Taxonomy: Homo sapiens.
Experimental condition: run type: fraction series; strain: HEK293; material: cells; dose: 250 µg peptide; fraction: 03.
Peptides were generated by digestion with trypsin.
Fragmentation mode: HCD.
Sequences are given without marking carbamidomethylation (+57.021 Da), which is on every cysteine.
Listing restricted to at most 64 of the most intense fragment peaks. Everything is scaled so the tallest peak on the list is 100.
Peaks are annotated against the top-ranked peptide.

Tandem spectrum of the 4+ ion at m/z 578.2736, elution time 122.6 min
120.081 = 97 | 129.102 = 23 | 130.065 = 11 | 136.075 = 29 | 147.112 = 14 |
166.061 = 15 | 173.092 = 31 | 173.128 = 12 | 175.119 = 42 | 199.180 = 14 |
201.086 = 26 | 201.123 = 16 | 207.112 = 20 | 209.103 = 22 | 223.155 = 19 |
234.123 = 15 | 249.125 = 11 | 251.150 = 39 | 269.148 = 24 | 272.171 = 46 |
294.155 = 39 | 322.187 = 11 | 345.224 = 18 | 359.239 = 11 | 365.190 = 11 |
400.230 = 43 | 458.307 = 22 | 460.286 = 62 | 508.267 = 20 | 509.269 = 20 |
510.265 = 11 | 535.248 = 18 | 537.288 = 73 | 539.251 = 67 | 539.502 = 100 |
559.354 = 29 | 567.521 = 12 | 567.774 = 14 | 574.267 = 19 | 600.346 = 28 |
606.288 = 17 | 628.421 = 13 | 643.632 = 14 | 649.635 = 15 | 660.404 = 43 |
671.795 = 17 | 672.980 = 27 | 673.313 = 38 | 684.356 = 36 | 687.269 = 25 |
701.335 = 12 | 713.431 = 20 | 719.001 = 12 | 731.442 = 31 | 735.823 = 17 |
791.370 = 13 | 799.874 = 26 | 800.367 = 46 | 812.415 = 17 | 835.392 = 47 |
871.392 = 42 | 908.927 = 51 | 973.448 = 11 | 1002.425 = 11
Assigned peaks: 175.119 is y1; 272.171 is y2; 400.230 is y3; 537.288 is y4; 269.148 is y4²⁺; 684.356 is y5; 812.415 is y6; 799.874 is y12²⁺; 835.392 is y13²⁺; 908.927 is y14²⁺; 606.288 is y14³⁺; 973.448 is y15²⁺; 672.980 is y16³⁺; 539.251 is y17⁴⁺; 294.155 is b2; 365.190 is b3; 129.102 is a1; 120.081 is Imm-F; 539.502 is y17⁴⁺ iso1; 673.313 is y16³⁺ iso1
Top candidate: [+43.0058]-LHAEFAAERDWEQFHQPR, very strong
Theoretical neutral mass: 2309.0726 Da | Precursor error: -3.2 ppm | Explained intensity: 48% | Protein's organism: Homo sapiens | Residues the ladder does not order: A7-E12